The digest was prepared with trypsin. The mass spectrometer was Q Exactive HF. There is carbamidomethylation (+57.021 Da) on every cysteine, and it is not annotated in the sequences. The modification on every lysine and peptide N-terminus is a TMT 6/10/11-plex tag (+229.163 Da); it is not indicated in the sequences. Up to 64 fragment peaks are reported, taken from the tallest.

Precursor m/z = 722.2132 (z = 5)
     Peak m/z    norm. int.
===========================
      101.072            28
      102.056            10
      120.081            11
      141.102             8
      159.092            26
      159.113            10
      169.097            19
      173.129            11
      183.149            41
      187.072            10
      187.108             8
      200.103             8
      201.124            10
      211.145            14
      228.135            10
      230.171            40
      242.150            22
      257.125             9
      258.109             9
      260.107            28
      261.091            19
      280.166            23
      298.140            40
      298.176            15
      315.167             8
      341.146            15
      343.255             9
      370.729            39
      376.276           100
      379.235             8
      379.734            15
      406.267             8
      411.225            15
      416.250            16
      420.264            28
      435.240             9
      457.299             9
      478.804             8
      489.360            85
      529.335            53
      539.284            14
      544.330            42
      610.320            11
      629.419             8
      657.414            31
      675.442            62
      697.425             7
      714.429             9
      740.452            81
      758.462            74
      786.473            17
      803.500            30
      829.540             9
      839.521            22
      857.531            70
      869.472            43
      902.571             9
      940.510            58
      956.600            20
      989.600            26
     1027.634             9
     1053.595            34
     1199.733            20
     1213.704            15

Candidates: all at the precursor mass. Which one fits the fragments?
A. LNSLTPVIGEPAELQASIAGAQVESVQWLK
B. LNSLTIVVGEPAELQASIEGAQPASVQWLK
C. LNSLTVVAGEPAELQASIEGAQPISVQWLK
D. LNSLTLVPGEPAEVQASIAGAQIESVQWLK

It's C: LNSLTVVAGEPAELQASIEGAQPISVQWLK.

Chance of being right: 99%
What each peak is: 376.276 = y1; 489.360 = y2; 740.452 = b5-H2O; 758.462 = b5; 857.531 = b6; 675.442 = y3; 544.330 = b3; 183.149 = internal PI-CO; 298.140 = internal EPA; 230.171 = cleaved tag; 657.414 = b4; 803.500 = y4; 101.072 = imm(Q); 989.600 = y6; 159.092 = imm(W); 280.166 = internal PIS-H2O; 242.150 = internal LQ; 839.521 = b6-H2O; 956.600 = b7; 1199.733 = y8; 169.097 = internal PA; 786.473 = y4-NH3; 298.176 = internal PIS; 411.225 = internal PAEL; 1213.704 = b10; 539.284 = internal PAELQ; 211.145 = internal PI; 173.129 = internal SL-CO; 610.320 = internal PAELQA; 201.124 = internal SL; 187.072 = internal GE; 102.056 = imm(E); 228.135 = internal VQ; 159.113 = internal SV-CO; 343.255 = b1; 258.109 = internal AGE; 1027.634 = b8; 457.299 = b2; 902.571 = y5; 257.125 = internal GAQ; 829.540 = a6; 200.103 = internal QA; 315.167 = internal NSL; 187.108 = internal SV; 629.419 = a4; 141.102 = internal PA-CO